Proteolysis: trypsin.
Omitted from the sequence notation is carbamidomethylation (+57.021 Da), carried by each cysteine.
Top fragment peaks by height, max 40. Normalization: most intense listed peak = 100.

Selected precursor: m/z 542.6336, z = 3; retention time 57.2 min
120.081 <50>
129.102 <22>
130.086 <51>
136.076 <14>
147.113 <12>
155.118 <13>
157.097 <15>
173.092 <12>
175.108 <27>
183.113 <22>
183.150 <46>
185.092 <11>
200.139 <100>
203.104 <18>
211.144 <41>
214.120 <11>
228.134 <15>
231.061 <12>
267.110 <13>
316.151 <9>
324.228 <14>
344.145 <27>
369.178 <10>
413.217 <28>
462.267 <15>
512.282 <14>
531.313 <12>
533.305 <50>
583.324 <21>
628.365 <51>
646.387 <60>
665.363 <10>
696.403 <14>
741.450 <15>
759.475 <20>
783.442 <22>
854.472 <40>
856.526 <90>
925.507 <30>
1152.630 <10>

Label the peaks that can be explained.
| m/z | ion |
|---|---|
| 147.113 | y1 |
| 413.217 | y3 |
| 512.282 | y4 |
| 583.324 | y5 |
| 696.403 | y6 |
| 783.442 | y7 |
| 854.472 | y8 |
| 925.507 | y9 |
| 1152.630 | y11 |
| 203.104 | b2 |
| 129.102 | y1-H2O |
| 130.086 | y1-NH3 |
| 185.092 | b2-H2O |
| 175.108 | a2 |

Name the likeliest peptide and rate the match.
TTTAVNLAASLAVHEK
ID confidence: almost certain
Apparently also in the isolation window: NLPLIAVTSR (2+), giving b2 228.134, y4 462.267, y5 533.305, y6 646.387, y7 759.475, y8 856.526